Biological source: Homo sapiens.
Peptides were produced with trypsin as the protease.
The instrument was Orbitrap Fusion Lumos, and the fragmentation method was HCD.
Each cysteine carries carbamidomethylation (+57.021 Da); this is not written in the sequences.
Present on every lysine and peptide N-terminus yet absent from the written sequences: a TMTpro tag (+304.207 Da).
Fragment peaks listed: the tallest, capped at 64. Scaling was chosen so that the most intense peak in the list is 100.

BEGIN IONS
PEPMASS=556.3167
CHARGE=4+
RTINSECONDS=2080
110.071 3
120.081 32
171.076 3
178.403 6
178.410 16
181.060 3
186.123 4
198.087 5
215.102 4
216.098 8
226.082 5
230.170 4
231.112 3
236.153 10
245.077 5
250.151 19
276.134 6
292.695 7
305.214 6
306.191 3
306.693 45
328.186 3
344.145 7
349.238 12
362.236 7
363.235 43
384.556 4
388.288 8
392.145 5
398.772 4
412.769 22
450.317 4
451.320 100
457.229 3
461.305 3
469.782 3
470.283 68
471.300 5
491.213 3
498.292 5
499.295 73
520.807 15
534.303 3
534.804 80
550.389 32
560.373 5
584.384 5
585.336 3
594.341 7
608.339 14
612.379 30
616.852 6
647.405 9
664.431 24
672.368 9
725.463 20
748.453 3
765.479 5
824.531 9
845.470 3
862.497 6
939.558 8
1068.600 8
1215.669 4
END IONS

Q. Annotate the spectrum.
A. 451.320 = y1; 534.804 = b7^2; 499.295 = b2; 470.283 = b6^2; 306.693 = b3^2; 363.235 = b4^2; 120.081 = imm(F); 550.389 = y2; 612.379 = b3; 664.431 = y3; 412.769 = b5^2; 725.463 = b4; 250.151 = b2^2; 608.339 = b8^2; 824.531 = b5; 647.405 = y3-NH3; 672.368 = b9^2; 939.558 = b6; 1068.600 = b7; 216.098 = internal-NT; 344.145 = internal-VDE; 362.236 = b1; 305.214 = cleaved tag; 276.134 = internal-FQ; 471.300 = a2; 584.384 = a3; 245.077 = internal-DE; 198.087 = internal-NT-H2O; 765.479 = y4; 392.145 = internal-DEF; 1215.669 = b8; 215.102 = internal-VD; 110.071 = imm(H); 748.453 = y4-NH3; 328.186 = internal-IVD; 491.213 = internal-VDEF; 457.229 = internal-IVDE

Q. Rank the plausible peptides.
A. GHIIVDEFQNTNVK
Match confidence: confident

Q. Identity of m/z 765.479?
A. The peak at m/z 765.479 comes from y4, that is, the last 4 residues (TNVK), charge 1+.